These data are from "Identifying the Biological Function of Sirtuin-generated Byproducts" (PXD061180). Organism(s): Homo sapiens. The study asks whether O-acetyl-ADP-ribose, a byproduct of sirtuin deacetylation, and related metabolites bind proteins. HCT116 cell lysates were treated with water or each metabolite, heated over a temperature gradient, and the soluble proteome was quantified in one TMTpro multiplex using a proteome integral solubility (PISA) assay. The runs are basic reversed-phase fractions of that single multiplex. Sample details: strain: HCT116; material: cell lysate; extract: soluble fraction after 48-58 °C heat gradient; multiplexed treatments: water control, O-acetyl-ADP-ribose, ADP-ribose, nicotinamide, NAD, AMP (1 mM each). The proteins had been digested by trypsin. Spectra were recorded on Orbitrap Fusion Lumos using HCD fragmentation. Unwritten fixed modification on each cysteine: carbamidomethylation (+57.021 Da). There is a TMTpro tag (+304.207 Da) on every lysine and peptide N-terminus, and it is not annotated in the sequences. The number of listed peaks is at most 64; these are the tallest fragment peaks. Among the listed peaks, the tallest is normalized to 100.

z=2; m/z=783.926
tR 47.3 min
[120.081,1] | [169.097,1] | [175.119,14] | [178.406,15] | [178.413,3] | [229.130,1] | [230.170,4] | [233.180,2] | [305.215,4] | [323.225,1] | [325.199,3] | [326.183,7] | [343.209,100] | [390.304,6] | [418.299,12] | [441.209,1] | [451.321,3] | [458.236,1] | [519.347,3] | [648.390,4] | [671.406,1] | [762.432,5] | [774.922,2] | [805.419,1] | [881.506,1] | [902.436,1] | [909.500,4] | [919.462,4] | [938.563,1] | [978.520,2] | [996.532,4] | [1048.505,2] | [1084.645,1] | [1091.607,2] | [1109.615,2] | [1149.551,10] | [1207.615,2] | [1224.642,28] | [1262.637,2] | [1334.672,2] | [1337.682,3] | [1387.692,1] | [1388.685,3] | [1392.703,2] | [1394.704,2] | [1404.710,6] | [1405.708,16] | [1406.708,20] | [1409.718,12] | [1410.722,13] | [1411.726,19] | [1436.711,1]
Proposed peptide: ITENFSIDPAR
Match confidence: 99%
PTMs: only the fixed ones
Chemical formula: C63[13C]7H112N16[15N]2O22
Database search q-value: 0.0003
Precursor neutral mass: 1565.837 Da
Peptide ends: one end was not made by the enzyme
Peaks accounted for:
- 120.081: imm F
- 169.097: PA internal
- 175.119: y1
- 229.130: y2-NH3
- 305.215: cleaved tag
- 325.199: y3-H2O
- 326.183: y3-NH3
- 343.209: y3
- 390.304: a1
- 418.299: b1
- 441.209: y4-NH3
- 458.236: y4
- 519.347: b2
- 648.390: b3
- 762.432: b4
- 774.922: parent-H2O^2+
- 805.419: y7
- 881.506: a5
- 902.436: y8-NH3
- 909.500: b5
- 919.462: y8
- 978.520: b6-H2O
- 996.532: b6
- 1048.505: y9
- 1091.607: b7-H2O
- 1109.615: b7
- 1149.551: y10
- 1207.615: b8-NH3
- 1224.642: b8